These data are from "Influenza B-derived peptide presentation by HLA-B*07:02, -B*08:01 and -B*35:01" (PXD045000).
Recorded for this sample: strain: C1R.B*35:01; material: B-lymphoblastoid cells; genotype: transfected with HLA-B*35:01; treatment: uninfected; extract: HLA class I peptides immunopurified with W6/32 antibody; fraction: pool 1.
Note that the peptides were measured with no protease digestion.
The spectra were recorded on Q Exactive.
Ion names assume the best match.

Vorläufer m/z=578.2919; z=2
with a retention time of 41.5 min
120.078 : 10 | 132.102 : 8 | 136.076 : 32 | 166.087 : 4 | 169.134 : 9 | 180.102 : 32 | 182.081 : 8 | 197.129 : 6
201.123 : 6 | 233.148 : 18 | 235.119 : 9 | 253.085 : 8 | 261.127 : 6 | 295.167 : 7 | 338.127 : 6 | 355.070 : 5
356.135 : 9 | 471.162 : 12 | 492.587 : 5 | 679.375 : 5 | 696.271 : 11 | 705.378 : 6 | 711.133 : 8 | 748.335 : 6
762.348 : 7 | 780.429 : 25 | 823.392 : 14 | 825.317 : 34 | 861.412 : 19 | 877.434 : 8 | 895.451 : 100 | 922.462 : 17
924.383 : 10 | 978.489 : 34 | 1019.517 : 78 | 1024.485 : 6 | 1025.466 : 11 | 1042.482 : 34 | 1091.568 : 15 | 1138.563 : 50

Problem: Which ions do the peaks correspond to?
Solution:
  132.102 y1
  136.076 imm(Y)
  197.129 b2-64
  261.127 b2
  295.167 y2
  679.375 y5
  762.348 b6
  780.429 y6
  861.412 b7
  877.434 y7-18
  895.451 y7
  978.489 y8-64
  1024.485 b8
  1025.466 y8-17
  1042.482 y8

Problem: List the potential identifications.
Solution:
1) IM[Oxidation]DTERVYI, 0.99

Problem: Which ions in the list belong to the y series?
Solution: y1, y2, y5, y6, y7 and y8.

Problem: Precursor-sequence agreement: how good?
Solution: That is an error of +4.4 ppm, since the calculated m/z is 578.2894.

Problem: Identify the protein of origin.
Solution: Spermatogenesis-associated protein 13 (SPATA13, Q96N96), residues 248 to 256.

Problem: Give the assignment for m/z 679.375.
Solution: m/z 679.375 represents y5, namely the last 5 residues (ERVYI), charge 1+.